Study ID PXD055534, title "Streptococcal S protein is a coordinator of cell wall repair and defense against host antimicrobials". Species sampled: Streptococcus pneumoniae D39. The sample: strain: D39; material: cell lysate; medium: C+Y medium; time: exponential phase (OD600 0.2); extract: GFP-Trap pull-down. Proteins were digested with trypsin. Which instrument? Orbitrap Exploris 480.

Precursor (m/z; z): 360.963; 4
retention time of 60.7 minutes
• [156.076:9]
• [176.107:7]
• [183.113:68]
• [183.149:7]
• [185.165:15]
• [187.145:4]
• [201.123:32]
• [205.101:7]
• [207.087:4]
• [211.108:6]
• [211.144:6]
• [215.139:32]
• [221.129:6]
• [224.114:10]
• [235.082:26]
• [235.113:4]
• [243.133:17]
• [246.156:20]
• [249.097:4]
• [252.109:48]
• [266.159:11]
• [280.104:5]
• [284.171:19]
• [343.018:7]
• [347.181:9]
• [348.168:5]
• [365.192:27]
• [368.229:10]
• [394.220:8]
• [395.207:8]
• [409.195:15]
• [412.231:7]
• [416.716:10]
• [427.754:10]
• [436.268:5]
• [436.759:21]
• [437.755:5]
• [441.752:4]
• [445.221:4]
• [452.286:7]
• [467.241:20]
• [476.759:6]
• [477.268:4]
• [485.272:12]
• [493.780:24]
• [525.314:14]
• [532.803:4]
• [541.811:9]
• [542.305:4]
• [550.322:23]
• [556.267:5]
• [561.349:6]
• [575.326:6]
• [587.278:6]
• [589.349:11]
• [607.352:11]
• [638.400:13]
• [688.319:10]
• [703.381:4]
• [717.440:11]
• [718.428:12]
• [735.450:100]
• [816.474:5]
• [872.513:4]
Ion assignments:
284.171 y2 +HK
412.231 y3 +Q
525.314 y4 +I
638.400 y5 +L
735.450 y6 +P
368.229 y6++
872.513 y7 +H
436.759 y7++
493.780 y8++ +N
550.322 y9++ +I
243.133 b2 +IE
266.159 y2-H2O
394.220 y3-H2O
395.207 y3-NH3
718.428 y6-NH3
541.811 y9-NH3++
215.139 a2
365.192 INH internal
452.286 PLIQ internal
589.349 PLIQH internal
Proposed sequence: IEVINHPLIQHK 99%
Elemental formula: C66H109N19O17; Share of listed intensity explained: 44%; Backbone bonds with an ion: 9 of 11; Observed mass: 1439.823 Da; Residues the ladder does not order: I1-E2, H11-K12